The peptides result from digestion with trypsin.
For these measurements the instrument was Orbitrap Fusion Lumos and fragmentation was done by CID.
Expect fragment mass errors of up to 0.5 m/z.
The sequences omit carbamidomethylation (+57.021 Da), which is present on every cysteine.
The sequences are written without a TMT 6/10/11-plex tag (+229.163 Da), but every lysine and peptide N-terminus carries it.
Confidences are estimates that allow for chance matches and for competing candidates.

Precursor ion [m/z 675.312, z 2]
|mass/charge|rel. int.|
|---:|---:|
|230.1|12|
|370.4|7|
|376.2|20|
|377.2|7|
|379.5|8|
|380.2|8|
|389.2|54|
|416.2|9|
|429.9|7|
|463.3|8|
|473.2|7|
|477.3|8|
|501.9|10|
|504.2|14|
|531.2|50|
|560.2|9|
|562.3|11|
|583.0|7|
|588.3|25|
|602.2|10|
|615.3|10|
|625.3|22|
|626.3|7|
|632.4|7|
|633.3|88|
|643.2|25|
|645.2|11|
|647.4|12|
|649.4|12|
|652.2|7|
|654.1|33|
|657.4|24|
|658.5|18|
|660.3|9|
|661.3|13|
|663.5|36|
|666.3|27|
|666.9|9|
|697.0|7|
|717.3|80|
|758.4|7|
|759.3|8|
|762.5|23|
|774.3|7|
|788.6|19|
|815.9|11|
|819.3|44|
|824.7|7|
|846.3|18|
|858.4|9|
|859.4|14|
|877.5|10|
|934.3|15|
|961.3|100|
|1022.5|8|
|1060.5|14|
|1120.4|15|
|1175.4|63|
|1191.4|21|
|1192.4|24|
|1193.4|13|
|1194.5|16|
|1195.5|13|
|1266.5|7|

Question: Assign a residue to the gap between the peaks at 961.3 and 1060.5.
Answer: They sit 99.2 apart, and that matches valine (V) (residue mass 99.1).

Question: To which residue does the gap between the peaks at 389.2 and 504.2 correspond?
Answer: The gap equals 115.0 and corresponds to aspartate (D), which has a residue mass of 115.0.

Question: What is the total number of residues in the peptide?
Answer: A total of 9 residues.

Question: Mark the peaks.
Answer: 389.2: y3, 504.2: y4, 633.3: y5, 819.3: y7, 934.3: y8, 416.2: b1, 531.2: b2, 602.2: b3, 717.3: b4, 846.3: b5, 961.3: b6, 1060.5: b7, 1175.4: b8, 666.3: p-H2O^2

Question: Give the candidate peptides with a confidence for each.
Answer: WDADEDVDR (prob. 0.99)

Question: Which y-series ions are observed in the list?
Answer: y3, y4, y5, y7 and y8.

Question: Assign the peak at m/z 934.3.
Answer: m/z 934.3: y8, the last 8 residues (DADEDVDR), charge 1+.

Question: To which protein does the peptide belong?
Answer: Glucose-induced degradation protein 4 homolog (GID4, Q8IVV7), residues 191 to 199.